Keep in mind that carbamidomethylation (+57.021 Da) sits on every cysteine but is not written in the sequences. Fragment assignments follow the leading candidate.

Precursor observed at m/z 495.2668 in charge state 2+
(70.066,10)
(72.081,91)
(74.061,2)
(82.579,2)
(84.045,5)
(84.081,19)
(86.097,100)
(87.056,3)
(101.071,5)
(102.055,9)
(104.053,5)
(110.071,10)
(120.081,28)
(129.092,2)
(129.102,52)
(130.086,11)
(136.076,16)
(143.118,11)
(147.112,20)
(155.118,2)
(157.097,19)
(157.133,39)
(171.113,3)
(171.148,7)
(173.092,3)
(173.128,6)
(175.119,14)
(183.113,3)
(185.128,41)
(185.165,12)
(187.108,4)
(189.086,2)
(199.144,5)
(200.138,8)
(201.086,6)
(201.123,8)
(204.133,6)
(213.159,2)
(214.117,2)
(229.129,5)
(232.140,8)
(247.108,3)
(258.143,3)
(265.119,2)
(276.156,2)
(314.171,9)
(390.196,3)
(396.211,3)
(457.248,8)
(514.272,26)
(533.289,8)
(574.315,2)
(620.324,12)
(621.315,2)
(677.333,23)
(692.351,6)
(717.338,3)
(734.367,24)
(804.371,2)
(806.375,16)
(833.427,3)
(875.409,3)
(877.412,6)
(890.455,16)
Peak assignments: 86.097 imm L/I, 72.081 imm V, 129.102 a2, 734.367 y7, 147.112 y1, 157.097 b2, 84.081 imm K-NH3, 890.455 y9, 620.324 y6, 130.086 y1-NH3, 102.055 imm E, 457.248 b5, 533.289 y5, 201.123 internal SL, 173.128 internal SL-CO, 84.045 imm E-H2O, 183.113 internal SL-H2O, 833.427 y8, 87.056 imm N, 717.338 y7-NH3, 258.143 y2-H2O, 276.156 y2, 214.117 internal VN
Plausible peptides:
- VGVNSGSLEK: 0.99
Monoisotopic mass: 988.5189 Da; Precursor mass error: +0.1 ppm; Cleavages seen: 7 of 9; Order not fixed by the main ion series: G6-L8
Likely also present: LAEYGPQGR, charge 2, m/z 495.75; its peaks: 175.119 y1, 185.128 b2, 232.140 y2, 314.171 b3, 514.272 y5, 677.333 y6, 806.375 y7, 877.412 y8

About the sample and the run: enzyme=trypsin.